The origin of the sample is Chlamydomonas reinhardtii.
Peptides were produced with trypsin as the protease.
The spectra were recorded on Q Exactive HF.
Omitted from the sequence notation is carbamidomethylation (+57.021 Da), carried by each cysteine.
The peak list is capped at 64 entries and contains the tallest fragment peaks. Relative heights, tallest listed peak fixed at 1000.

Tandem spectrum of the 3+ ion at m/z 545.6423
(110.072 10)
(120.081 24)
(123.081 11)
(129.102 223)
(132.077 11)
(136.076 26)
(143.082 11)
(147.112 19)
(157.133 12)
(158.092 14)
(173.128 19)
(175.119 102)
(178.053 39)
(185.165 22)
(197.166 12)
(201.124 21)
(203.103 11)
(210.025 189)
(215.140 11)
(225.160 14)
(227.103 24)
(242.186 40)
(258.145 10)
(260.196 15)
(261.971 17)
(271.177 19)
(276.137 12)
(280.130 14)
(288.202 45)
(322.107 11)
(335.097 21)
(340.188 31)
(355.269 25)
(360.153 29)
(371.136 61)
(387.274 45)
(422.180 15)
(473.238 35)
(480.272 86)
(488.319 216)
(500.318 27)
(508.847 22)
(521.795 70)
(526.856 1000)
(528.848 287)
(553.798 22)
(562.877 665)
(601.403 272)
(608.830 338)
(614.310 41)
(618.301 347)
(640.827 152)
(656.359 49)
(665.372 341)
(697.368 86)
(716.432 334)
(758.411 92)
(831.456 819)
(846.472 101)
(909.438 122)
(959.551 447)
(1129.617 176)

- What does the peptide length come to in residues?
  Residues: 14.

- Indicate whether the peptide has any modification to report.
  Yes. The peptide carries the following: oxidation on M6.

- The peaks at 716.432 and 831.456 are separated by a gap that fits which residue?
  That is a gap of 115.024, so it matches aspartate (D) (residue mass 115.027).

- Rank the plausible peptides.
  LKLSSM[Oxidation]KDDLTVLR 99%

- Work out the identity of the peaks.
    831.456 y7
  959.551 y8
  665.372 y12-CH4SO(2+)
  608.830 y11-CH4SO(2+)
  716.432 y6
  601.403 y5
  488.319 y4
  1129.617 y10-CH4SO
  640.827 y11(2+)
  175.119 y1
  697.368 y12(2+)
  521.795 y9-CH4SO(2+)
  387.274 y3
  288.202 y2
  242.186 b2
  355.269 b3
  553.798 y9(2+)
  271.177 y2-NH3
  225.160 b2-NH3
  158.092 y1-NH3
  322.107 int. SSM[Oxidation]

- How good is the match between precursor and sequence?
  With a calculated m/z of 545.6430, the error comes to -1.4 ppm.

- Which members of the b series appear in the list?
  b2 and b3.

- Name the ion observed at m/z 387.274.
  m/z 387.274 is due to y3, that is, the last 3 residues (VLR), charge 1+.